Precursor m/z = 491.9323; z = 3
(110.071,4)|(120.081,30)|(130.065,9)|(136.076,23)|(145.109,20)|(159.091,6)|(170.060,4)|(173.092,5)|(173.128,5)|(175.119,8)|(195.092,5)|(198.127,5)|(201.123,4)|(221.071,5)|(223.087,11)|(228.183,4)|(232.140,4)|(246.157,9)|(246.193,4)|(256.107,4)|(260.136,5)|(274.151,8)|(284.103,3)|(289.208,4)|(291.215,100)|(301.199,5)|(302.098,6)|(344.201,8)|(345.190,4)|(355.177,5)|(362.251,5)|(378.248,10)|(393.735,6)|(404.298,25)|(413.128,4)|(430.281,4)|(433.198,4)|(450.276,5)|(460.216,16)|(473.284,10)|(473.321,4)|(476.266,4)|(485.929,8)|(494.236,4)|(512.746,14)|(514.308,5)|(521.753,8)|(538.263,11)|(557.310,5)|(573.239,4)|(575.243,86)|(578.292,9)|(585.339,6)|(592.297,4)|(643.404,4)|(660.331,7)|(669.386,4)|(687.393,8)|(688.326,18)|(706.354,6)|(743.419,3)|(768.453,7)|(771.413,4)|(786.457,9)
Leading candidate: (itraq4)-EADDIVN(-nh3)WLK(itraq4) - 75%
Observed mass: 1472.775 Da
Interpreted peaks: whole tag (145.109); imm(W) (159.091); a1 (246.157); N(-nh3)W-CO internal (256.107); b1 (274.151); N(-nh3)W internal (284.103); y1 (291.215); ADD internal (302.098); y4++ (344.201); b2 (345.190); y5++ (393.735); y2 (404.298); y6++ (450.276); b3 (460.216); p-H2O+++ (485.929); b4 (575.243); a5 (660.331); y4-H2O (669.386); y4 (687.393); b5 (688.326); y5 (786.457)

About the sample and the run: The sample was prepared from Mus musculus. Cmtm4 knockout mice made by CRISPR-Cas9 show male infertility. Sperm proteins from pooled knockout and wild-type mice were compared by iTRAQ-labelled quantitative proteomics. The enzyme used for digestion was trypsin. Spectra from Q Exactive.